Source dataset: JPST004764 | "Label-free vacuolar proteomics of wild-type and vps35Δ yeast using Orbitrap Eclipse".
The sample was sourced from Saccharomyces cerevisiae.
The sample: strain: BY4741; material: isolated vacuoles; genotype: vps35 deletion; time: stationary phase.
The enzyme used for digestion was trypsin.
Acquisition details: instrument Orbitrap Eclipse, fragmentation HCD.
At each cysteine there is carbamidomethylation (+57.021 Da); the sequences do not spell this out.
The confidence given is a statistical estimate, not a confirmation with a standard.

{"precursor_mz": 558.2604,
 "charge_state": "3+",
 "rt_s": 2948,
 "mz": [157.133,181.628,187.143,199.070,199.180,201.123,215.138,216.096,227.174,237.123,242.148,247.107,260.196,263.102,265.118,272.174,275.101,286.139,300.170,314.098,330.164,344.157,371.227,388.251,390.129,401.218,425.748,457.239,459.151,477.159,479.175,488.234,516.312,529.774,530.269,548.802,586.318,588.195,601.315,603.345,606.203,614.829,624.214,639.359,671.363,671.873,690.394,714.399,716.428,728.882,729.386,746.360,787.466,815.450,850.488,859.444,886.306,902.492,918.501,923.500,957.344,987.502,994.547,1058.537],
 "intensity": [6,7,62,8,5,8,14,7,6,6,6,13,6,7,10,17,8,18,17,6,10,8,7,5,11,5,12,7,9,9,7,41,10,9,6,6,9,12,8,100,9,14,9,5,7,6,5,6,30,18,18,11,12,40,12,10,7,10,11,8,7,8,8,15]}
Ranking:
#1 EYDSEFDAISQQLK (confidence 0.99)
Elemental formula: C73H109N17O28; Intensity explained: 34%; Bonds covered: 8 of 13; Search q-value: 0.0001; Protein match: Uncharacterized glycosyl hydrolase YBR056W (YBR056W, P38081); Precursor neutral mass: 1671.759 Da; Order not shown by the fragments: E1-E5, L13-K14
Interpreted peaks: y5 (603.345), y6 (716.428), y7 (787.466), b3-H2O (390.129), a2 (265.118), y4 (516.312), y8 (902.492), b4-H2O (477.159), y5-NH3 (586.318), b5-H2O (606.203), b5 (624.214), int(SQQ) (344.157), b2-H2O (275.101), b8 (957.344), b7 (886.306), y3-NH3 (371.227), int(DSEF) (479.175), int(ISQQ) (457.239), y2 (260.196), y3 (388.251)